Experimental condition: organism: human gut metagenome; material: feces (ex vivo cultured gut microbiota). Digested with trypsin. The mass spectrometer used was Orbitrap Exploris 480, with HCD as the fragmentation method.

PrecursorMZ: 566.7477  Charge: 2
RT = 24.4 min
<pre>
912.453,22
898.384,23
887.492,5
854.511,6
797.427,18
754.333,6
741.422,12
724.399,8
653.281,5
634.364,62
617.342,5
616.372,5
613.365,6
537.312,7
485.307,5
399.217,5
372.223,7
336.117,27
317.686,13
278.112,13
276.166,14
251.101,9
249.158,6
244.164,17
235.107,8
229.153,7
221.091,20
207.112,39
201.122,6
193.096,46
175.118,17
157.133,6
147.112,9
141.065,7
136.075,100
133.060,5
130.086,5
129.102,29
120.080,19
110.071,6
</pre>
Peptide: SFGSTFDDTR
Match confidence: 85%
Not ruled out: none in contention
Calculated monoisotopic mass: 1131.4833 Da
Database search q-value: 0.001
Termini: one end was not made by the enzyme
Labelled peaks: 207.112 a2, 898.384 y8, 120.080 Imm-F, 175.118 y1, 276.166 y2, 235.107 b2, 754.333 y6, 653.281 y5